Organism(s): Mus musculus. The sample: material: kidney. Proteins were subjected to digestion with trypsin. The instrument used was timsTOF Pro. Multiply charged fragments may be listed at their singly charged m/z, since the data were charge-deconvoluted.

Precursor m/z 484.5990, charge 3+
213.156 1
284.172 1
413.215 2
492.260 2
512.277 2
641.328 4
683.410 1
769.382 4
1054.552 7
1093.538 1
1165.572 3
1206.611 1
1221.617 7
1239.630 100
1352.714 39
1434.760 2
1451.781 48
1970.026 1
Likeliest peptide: VLGQAK(hib)QEVEHK
Probability: 90%
Other possibilities: -
Modified residues: hydroxyisobutyrylation on K6
Elemental formula: C63H106N18O21
Calculated monoisotopic mass: 1450.7780 Da
Source protein: Myosin-11 (Myh11, O08638)
Location: 1242-1253
Protein's organism: Mus musculus
Identified fragments:
1239.63: y_10
1451.78: p
1352.71: y_11
1054.55: y_8
1221.62: y_10-H2O
641.33: y_5
769.38: y_6
1165.57: y_9-NH3
492.26: y_7 2+
512.28: y_4
413.22: y_3
284.17: y_2
683.41: b_6
213.16: b_2